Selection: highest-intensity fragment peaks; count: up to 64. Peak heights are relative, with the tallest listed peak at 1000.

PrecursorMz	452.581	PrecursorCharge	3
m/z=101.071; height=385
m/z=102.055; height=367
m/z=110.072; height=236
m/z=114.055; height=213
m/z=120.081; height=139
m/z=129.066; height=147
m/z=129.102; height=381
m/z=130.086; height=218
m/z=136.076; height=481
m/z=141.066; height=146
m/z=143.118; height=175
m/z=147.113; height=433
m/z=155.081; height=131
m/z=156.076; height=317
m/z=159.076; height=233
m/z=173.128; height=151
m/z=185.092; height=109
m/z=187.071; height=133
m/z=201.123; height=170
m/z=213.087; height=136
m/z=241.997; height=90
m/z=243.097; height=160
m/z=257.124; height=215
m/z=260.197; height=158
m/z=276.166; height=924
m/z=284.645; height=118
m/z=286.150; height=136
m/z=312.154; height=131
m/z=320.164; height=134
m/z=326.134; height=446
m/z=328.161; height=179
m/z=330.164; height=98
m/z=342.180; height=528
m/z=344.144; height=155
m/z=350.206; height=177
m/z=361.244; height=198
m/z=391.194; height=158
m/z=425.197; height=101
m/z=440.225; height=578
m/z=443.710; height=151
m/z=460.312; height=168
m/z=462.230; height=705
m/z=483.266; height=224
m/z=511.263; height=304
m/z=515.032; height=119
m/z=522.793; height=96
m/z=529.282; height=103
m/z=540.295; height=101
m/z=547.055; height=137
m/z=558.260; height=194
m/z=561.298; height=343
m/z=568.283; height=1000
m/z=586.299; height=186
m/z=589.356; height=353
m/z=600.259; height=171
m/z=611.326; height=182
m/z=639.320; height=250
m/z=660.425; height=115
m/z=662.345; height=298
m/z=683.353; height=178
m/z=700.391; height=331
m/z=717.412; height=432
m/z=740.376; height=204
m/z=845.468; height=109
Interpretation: REPGAGAQEVTLK - confident, 99%
Modifications: none | Chemical formula: C57H98N18O20 | Share of listed intensity explained: 46% | Cleavages seen: 10 of 12 | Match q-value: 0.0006 | Source protein: Protein FAM171A1 (FAM171A1, Q5VUB5) | Residues: 25-37 | Organism: Homo sapiens | Observed mass: 1354.721 Da | Specificity: one end was not made by the enzyme | Order taken from the database: R1-E2, P3-G4
Ions assigned: Q immonium = 101.071, E immonium = 102.055, y1-H2O = 129.102, y1-NH3 = 130.086, y1 = 147.113, internal-GAQ = 257.124, y2 = 260.197, b6^2 = 284.645, b2 = 286.150, internal-EVT-H2O = 312.154, b7^2 = 320.164, internal-AGAQ = 328.161, internal-EVT = 330.164, y6-H2O^2 = 350.206, y3 = 361.244, b4 = 440.225, y4 = 460.312, a5 = 483.266, b5 = 511.263, b6 = 568.283, y5 = 589.356, a7 = 611.326, b7 = 639.320, y6-NH3 = 700.391, y6 = 717.412, y8 = 845.468

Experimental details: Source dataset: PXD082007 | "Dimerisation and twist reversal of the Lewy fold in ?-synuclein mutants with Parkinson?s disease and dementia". Sample source (organism): Homo sapiens. Experimental condition: material: brain; extract: sarkosyl-insoluble fraction; method: label-free LC-MS/MS, Q Exactive Plus. The digestion used trypsin. Method used for fragmentation: HCD.